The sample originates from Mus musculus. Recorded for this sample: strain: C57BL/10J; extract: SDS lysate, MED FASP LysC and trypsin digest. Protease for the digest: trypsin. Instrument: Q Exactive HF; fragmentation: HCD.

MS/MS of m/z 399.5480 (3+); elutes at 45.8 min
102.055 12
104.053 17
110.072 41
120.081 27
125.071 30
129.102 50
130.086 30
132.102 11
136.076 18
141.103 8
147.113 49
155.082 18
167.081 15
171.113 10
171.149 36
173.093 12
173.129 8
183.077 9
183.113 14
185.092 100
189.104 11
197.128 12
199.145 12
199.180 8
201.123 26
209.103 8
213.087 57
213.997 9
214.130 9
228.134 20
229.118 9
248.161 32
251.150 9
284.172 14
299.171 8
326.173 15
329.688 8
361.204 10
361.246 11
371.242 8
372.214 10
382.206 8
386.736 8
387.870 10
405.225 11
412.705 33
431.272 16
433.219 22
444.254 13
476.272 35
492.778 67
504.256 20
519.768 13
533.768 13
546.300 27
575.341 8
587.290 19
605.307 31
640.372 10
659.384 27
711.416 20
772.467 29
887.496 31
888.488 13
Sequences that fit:
1) DPPDLLDRQK [0.99]
Modifications: none
Formula: C51H85N15O18
Monoisotopic mass: 1195.6197 Da
Matched intensity: 41%
Backbone bonds with an ion: 8 of 9
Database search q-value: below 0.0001
Protein: Spermatid perinuclear RNA-binding protein (Strbp, Q91WM1)
Protein positions: 185-194
Measured neutral mass: 1195.622 Da
Assignments: 129.10 is y1-H2O, 130.09 is y1-NH3, 147.11 is y1, 185.09 is a2, 213.09 is b2, 326.17 is PDL internal, 361.20 is y9³⁺, 386.74 is y6²⁺, 431.27 is y3, 444.25 is y7²⁺, 492.78 is y8²⁺, 546.30 is y4, 659.38 is y5, 772.47 is y6, 887.50 is y7